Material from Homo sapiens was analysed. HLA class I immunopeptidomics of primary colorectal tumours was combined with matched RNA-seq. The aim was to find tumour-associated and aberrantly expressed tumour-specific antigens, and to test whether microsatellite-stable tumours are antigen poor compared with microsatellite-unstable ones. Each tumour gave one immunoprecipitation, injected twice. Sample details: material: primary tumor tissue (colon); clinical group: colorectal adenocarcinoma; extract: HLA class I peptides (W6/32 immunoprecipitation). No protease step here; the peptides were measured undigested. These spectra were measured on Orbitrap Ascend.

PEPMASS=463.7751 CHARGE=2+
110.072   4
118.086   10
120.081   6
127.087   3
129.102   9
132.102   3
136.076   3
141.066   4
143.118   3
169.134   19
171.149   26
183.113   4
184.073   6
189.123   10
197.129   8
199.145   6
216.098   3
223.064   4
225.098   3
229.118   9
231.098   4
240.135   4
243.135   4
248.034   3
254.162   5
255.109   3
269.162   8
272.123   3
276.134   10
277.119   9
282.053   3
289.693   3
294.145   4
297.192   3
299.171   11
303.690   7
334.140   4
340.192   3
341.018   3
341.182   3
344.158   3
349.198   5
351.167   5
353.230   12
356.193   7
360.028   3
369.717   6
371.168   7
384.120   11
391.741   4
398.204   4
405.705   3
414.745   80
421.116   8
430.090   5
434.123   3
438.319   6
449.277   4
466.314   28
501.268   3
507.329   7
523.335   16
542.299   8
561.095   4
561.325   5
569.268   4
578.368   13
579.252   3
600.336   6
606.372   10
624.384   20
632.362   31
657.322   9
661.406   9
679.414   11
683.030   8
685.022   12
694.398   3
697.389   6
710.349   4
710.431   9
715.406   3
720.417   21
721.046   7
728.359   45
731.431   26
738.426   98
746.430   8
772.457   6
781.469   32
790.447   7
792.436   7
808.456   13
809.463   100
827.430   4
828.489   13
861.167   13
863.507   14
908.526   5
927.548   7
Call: RPVIGTNAV
Probability correct: 99%
Monoisotopic mass: 925.5345 Da | Matched intensity: 37% | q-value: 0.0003 | From protein: Disintegrin and metalloproteinase domain-containing protein 12 (ADAM12, O43184) | Location: 591-599 | Protein's organism: Homo sapiens | Residues the ladder does not order: R1-P2
Annotated peaks: 118.09 = y1; 189.12 = y2; 254.16 = b2; 353.23 = b3; 466.31 = b4; 523.34 = b5; 624.38 = b6; 738.43 = b7; 369.72 = b7++; 809.46 = b8; 606.37 = b6-H2O; 303.69 = b6-H2O++; 720.42 = b7-H2O; 792.44 = b8-NH3; 438.32 = a4; 710.43 = a7; 781.47 = a8; 344.16 = internal GTNA